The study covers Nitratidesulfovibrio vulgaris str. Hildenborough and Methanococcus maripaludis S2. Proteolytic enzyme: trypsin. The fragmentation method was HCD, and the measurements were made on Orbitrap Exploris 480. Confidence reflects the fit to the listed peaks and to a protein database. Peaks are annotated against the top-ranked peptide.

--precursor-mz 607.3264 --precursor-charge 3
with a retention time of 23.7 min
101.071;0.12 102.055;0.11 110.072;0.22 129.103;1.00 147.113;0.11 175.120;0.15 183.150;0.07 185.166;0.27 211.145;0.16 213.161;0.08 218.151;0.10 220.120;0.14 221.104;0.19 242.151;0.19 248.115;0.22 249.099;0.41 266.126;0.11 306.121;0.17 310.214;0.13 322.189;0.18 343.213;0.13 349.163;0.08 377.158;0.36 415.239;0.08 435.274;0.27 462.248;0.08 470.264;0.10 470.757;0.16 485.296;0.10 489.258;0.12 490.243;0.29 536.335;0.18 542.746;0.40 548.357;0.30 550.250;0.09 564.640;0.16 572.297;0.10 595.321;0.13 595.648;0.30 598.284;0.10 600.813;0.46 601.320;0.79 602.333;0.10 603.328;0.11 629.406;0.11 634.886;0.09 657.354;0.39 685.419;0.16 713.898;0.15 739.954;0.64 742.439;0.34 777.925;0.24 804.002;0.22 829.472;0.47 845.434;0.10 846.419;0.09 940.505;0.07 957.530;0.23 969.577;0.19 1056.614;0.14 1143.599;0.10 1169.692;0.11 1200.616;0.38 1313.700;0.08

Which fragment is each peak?
175.120 = y1, 322.189 = y2, 435.274 = y3, 548.357 = y4, 685.419 = y5, 343.213 = y5 2+, 742.439 = y6, 829.472 = y7, 415.239 = y7 2+, 957.530 = y8, 1143.599 = y10, 572.297 = y10 2+, 1200.616 = y11, 600.813 = y11 2+, 1313.700 = y12, 657.354 = y12 2+, 713.898 = y13 2+, 777.925 = y15 2+, 564.640 = y16 3+, 266.126 = b2, 940.505 = y8-NH3, 470.264 = y8-H2O 2+, 470.757 = y8-NH3 2+, 248.115 = b2-H2O, 249.099 = b2-NH3, 306.121 = b3-NH3, 377.158 = b4-NH3, 489.258 = b5-H2O, 490.243 = b5-NH3, 603.328 = b6-NH3, 845.434 = b9-H2O, 846.419 = b9-NH3, 101.071 = a1, 601.320 = p-H2O 3+, 242.151 = int. GAL, 102.055 = immonium E, 110.072 = immonium H

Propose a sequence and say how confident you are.
QHGALLGGEQSGHLIFR, 0.99